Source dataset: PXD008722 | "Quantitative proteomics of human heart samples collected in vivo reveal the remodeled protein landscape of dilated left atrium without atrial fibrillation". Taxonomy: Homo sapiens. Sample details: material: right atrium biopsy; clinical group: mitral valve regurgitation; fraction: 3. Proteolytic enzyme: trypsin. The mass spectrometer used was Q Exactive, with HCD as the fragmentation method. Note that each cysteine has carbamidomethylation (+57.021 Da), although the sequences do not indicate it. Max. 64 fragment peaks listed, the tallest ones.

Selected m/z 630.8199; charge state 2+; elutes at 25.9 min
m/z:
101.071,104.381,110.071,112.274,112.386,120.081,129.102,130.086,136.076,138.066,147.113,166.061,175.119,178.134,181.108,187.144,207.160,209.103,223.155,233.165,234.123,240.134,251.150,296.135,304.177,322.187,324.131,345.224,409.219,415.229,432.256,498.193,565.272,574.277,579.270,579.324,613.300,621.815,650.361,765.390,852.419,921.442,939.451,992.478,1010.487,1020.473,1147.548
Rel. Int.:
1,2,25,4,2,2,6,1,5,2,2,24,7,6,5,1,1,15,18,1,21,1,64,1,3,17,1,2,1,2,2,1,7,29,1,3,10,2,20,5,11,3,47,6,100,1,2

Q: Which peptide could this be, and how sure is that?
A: LHASSDAFSGLR
Confidence: firm

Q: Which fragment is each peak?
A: 110.071 = imm. H, 120.081 = imm. F, 175.119 = y1, 181.108 = int HA-CO, 209.103 = int HA, 223.155 = a2, 251.150 = b2, 296.135 = int HAS, 304.177 = b3-H2O, 322.187 = b3, 345.224 = y3, 409.219 = b4, 415.229 = y4-NH3, 432.256 = y4, 565.272 = y11-H2O++, 574.277 = y11++, 579.324 = y5, 621.815 = precursor-H2O++, 650.361 = y6, 765.390 = y7, 852.419 = y8, 921.442 = y9-H2O, 939.451 = y9, 992.478 = y10-H2O, 1010.487 = y10, 1147.548 = y11

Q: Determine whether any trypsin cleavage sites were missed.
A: Missed cleavages: none.

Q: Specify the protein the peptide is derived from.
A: Coiled-coil domain-containing protein 141 (CCDC141, Q6ZP82), residues 1362 to 1373.

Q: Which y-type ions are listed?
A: y1, y3, y4, y5, y6, y7, y8, y9, y10 and y11.